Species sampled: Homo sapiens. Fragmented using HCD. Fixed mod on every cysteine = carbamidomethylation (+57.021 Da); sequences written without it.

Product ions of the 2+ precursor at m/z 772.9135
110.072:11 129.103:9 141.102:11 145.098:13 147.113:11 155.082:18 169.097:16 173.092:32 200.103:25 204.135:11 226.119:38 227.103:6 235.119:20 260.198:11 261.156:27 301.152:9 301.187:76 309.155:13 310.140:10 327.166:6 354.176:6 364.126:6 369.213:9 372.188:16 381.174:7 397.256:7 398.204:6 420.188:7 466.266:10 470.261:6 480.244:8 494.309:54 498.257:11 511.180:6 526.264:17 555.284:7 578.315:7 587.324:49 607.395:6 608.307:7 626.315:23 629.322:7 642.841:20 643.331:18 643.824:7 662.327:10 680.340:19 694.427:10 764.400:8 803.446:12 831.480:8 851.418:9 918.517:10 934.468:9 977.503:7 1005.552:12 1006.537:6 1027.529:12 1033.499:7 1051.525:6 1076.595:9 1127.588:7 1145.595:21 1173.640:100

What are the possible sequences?
ATAQPASSHSLPHIK 0.99

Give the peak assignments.
y1 = 147.11 | y2 = 260.20 | y3 = 397.26 | y4 = 494.31 | y5 = 607.40 | y6 = 694.43 | y7 = 831.48 | y8 = 918.52 | y9 = 1005.55 | y10 = 1076.60 | y11 = 1173.64 | y11++ = 587.32 | b2 = 173.09 | b4 = 372.19 | b11 = 1051.53 | b11++ = 526.26 | y1-H2O = 129.10 | y11-H2O++ = 578.32 | y12-NH3++ = 642.84 | b2-H2O = 155.08 | b3-H2O = 226.12 | b4-H2O = 354.18 | a2 = 145.10 | precursor-NH3++ = 764.40 | internal-PA-CO = 141.10 | internal-PA = 169.10 | internal-AQ = 200.10 | internal-PH = 235.12 | internal-TAQ = 301.15 | internal-TAQP = 398.20 | Imm-H = 110.07

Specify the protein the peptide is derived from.
SHC-transforming protein 4 (SHC4, Q6S5L8), residues 504 to 518.

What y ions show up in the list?
y1, y2, y3, y4, y5, y6, y7, y8, y9, y10 and y11.

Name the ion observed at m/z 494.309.
Ion y4 is the peak at m/z 494.309: the last 4 residues (PHIK), charge 1+.